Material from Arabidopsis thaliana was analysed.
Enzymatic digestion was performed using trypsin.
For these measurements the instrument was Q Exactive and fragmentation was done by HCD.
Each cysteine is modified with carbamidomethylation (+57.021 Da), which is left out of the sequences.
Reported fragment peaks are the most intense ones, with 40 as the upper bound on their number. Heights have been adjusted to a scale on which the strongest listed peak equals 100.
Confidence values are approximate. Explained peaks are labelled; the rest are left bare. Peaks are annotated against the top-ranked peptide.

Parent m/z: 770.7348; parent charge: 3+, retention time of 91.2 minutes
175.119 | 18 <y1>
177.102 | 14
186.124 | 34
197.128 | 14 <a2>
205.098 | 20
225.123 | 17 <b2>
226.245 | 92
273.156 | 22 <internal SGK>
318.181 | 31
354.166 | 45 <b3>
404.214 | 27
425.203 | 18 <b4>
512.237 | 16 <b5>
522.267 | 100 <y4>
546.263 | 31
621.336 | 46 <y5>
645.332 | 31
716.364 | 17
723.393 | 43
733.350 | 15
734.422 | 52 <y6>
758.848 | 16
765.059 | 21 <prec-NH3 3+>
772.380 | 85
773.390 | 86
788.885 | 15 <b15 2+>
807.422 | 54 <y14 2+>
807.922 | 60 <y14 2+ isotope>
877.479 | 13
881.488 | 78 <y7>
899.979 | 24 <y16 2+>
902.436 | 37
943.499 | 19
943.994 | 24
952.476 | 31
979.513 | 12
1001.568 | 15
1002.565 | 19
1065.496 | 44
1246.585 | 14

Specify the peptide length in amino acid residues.
A total of 21 residues.

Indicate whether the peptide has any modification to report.
The answer is yes: cyclisation to pyroglutamate on the N-terminus.

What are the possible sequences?
(pyro)-QLEASGKPESFSGKFLVPSYR
Estimated probability: 99%